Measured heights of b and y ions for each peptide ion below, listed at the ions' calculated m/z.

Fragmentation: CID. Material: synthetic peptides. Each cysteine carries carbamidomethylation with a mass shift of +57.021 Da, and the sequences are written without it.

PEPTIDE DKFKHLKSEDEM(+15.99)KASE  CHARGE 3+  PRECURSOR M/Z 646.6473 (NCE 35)
m/z 235.092 intensidad 12 y2
m/z 244.129 intensidad 8 b2
m/z 306.130 intensidad 4 y3
m/z 355.655 intensidad 4 y6++
m/z 385.221 intensidad 4 b6++
m/z 391.198 intensidad 17 b3
m/z 413.168 intensidad 4 y7++
m/z 434.225 intensidad 6 y4
m/z 449.269 intensidad 17 b7++
m/z 477.690 intensidad 4 y8++
m/z 492.785 intensidad 4 b8++
m/z 519.293 intensidad 17 b4
m/z 521.206 intensidad 4 y9++
m/z 557.306 intensidad 42 b9++
m/z 581.260 intensidad 54 y5
m/z 585.253 intensidad 23 y10++
m/z 614.820 intensidad 100 b10++
m/z 656.352 intensidad 4 b5
m/z 679.341 intensidad 12 b11++
m/z 710.303 intensidad 83 y6
m/z 752.859 intensidad 19 b12++
m/z 769.436 intensidad 23 b6
m/z 774.372 intensidad 35 y13++
m/z 816.906 intensidad 29 b13++
m/z 825.329 intensidad 23 y7
m/z 847.906 intensidad 83 y14++
m/z 852.425 intensidad 40 b14++
m/z 895.941 intensidad 27 b15++
m/z 897.531 intensidad 6 b7
m/z 954.372 intensidad 6 y8
m/z 1041.404 intensidad 21 y9
m/z 1169.499 intensidad 4 y10

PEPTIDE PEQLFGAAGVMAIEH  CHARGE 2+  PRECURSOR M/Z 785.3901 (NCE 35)
m/z 227.103 intensidad 4 b2
m/z 285.119 intensidad 5 y2
m/z 355.161 intensidad 29 b3
m/z 398.203 intensidad 5 y3
m/z 468.245 intensidad 22 b4
m/z 469.241 intensidad 16 y4
m/z 551.771 intensidad 3 y11++
m/z 600.281 intensidad 29 y5
m/z 608.313 intensidad 2 y12++
m/z 615.314 intensidad 30 b5
m/z 672.335 intensidad 28 b6
m/z 699.349 intensidad 14 y6
m/z 736.864 intensidad 5 y14++
m/z 743.372 intensidad 22 b7
m/z 756.371 intensidad 73 y7
m/z 814.409 intensidad 25 b8
m/z 827.408 intensidad 46 y8
m/z 871.431 intensidad 6 b9
m/z 898.445 intensidad 68 y9
m/z 955.467 intensidad 100 y10
m/z 970.499 intensidad 18 b10
m/z 1101.540 intensidad 10 b11
m/z 1102.535 intensidad 65 y11
m/z 1172.577 intensidad 10 b12
m/z 1215.619 intensidad 17 y12
m/z 1285.661 intensidad 7 b13
m/z 1343.678 intensidad 5 y13
m/z 1414.703 intensidad 9 b14

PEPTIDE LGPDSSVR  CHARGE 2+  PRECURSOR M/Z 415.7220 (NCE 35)
m/z 171.113 intensidad 3 b2
m/z 175.119 intensidad 2 y1
m/z 330.669 intensidad 100 y6++
m/z 359.180 intensidad 9 y7++
m/z 361.219 intensidad 2 y3
m/z 383.193 intensidad 5 b4
m/z 448.251 intensidad 5 y4
m/z 557.257 intensidad 1 b6
m/z 563.278 intensidad 2 y5
m/z 660.331 intensidad 8 y6
m/z 717.353 intensidad 6 y7

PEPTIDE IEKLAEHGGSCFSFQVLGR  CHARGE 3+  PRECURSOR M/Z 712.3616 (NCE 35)
m/z 232.140 intensidad 7 y2
m/z 243.134 intensidad 9 b2
m/z 286.679 intensidad 4 y5++
m/z 342.700 intensidad 4 b6++
m/z 345.224 intensidad 11 y3
m/z 360.214 intensidad 6 y6++
m/z 371.229 intensidad 9 b3
m/z 403.730 intensidad 6 y7++
m/z 411.229 intensidad 4 b7++
m/z 439.740 intensidad 2 b8++
m/z 444.293 intensidad 22 y4
m/z 468.251 intensidad 6 b9++
m/z 477.264 intensidad 4 y8++
m/z 484.313 intensidad 13 b4
m/z 511.767 intensidad 6 b10++
m/z 555.350 intensidad 13 b5
m/z 557.279 intensidad 9 y9++
m/z 572.352 intensidad 26 y5
m/z 591.782 intensidad 11 b11++
m/z 600.795 intensidad 11 y10++
m/z 629.306 intensidad 17 y11++
m/z 657.817 intensidad 17 y12++
m/z 665.316 intensidad 50 b12++
m/z 684.393 intensidad 100 b6
m/z 719.420 intensidad 24 y6
m/z 726.346 intensidad 30 y13++
m/z 782.367 intensidad 31 b14++
m/z 790.867 intensidad 20 y14++
m/z 806.452 intensidad 50 y7
m/z 821.452 intensidad 20 b7
m/z 826.386 intensidad 46 y15++
m/z 846.396 intensidad 33 b15++
m/z 878.473 intensidad 19 b8
m/z 882.928 intensidad 65 y16++
m/z 895.930 intensidad 28 b16++
m/z 935.495 intensidad 4 b9
m/z 946.975 intensidad 61 y17++
m/z 952.472 intensidad 43 b17++
m/z 953.520 intensidad 43 y8
m/z 980.983 intensidad 17 b18++
m/z 1011.497 intensidad 17 y18++
m/z 1022.527 intensidad 7 b10
m/z 1113.551 intensidad 6 y9
m/z 1200.583 intensidad 2 y10
m/z 1257.604 intensidad 6 y11
m/z 1314.626 intensidad 6 y12